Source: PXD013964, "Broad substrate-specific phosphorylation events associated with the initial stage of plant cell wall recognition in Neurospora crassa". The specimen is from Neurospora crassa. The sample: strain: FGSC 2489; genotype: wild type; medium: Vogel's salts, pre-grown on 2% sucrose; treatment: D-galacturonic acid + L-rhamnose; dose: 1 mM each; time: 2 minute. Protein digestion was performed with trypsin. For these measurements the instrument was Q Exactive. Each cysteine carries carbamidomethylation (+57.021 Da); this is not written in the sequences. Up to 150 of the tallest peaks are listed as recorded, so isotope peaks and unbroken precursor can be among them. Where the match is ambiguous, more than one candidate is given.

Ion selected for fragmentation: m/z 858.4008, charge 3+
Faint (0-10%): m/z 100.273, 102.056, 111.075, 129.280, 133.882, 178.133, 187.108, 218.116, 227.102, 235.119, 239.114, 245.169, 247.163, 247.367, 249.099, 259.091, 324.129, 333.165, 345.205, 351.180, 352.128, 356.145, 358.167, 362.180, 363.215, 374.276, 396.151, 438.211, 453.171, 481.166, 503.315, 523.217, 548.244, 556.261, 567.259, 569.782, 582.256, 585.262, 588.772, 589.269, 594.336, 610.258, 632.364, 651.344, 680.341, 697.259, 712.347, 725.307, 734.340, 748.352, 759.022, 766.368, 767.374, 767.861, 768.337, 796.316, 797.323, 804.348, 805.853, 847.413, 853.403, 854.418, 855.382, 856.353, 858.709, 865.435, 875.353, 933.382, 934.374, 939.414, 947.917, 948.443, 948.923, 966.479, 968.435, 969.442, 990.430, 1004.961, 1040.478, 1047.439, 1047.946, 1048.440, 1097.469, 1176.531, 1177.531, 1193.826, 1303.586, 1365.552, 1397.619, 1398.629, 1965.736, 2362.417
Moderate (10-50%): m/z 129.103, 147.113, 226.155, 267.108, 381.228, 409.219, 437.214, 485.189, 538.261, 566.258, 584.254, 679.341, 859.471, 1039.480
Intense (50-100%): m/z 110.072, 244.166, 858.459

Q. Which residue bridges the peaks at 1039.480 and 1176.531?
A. The gap comes to 137.051. The residue that fits is histidine (H), residue mass 137.059.

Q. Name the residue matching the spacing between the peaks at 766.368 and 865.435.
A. Measured gap 99.067 versus residue mass 99.068: a match to valine (V).

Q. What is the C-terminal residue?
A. Lysine, K.

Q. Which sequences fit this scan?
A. LGEHELSVTSASGEHADSGDNVHPK (confidence 0.99)

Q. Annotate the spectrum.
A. 147.113 [y1], 244.166 [y2], 381.228 [y3], 594.336 [y5], 853.403 [y8], 968.435 [y9], 1039.480 [y10], 1176.531 [y11], 588.772 [y11 2+], 725.307 [y14 2+], 804.348 [y16 2+], 947.917 [y19 2+], 437.214 [b4], 566.258 [b5], 679.341 [b6], 766.368 [b7], 865.435 [b8], 966.479 [b9], 767.861 [b15 2+], 990.430 [b20 2+], 1047.439 [b21 2+], 129.103 [y1-H2O], 226.155 [y2-H2O], 363.215 [y3-H2O], 939.414 [y19-NH3 2+], 548.244 [b5-H2O], 748.352 [b7-H2O], 847.413 [b8-H2O], 409.219 [a4], 538.261 [a5], 651.344 [a6], 187.108 [internal SV], 235.119 [internal HP], 239.114 [internal EH-CO], 249.099 [internal EH-H2O], 267.108 [internal EH], 324.129 [internal GEH], 396.151 [internal EHE], 453.171 [internal GEHE], 102.056 [imm E], 110.072 [imm H], 111.075 [imm H M+1], 245.169 [y2 M+1], 567.259 [b5 M+1], 589.269 [y11 2+ M+1], 680.341 [b6 M+1], 767.374 [b7 M+1], 969.442 [y9 M+1], 1040.478 [y10 M+1], 1047.946 [b21 2+ M+1], 1048.440 [b21 2+ M+2], 1177.531 [y11 M+1]

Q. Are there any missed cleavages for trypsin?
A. Missed sites: 0.